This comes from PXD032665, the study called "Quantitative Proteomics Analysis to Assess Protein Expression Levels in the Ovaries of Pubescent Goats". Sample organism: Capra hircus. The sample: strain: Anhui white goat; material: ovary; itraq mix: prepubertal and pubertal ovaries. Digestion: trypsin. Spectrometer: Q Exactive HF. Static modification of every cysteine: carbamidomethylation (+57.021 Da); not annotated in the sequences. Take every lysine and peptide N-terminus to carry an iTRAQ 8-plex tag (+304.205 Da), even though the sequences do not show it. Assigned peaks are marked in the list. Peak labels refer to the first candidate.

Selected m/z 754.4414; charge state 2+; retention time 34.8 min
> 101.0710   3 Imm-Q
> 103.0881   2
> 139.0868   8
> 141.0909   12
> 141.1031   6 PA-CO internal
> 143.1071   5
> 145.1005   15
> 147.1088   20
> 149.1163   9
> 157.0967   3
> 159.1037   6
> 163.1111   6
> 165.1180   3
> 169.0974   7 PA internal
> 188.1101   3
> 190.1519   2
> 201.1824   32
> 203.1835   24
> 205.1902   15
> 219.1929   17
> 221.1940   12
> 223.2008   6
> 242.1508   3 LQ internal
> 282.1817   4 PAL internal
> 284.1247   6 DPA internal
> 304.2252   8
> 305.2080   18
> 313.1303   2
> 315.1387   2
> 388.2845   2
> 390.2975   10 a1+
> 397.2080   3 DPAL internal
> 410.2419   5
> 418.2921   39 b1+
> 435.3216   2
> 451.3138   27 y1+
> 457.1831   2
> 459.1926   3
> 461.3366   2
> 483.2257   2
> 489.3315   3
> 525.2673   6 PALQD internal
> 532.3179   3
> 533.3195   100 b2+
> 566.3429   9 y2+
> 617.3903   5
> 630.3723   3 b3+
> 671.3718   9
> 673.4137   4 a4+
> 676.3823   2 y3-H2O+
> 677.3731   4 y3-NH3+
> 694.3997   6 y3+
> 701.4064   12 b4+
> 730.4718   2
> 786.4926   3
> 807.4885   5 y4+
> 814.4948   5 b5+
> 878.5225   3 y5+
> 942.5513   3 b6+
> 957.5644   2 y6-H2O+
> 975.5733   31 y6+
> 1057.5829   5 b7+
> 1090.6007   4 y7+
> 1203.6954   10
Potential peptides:
#1 LDPALQDK (90%)
Monoisotopic mass: 1506.8867 Da
Mass error: -12.2 ppm
Bonds covered: 7 of 7
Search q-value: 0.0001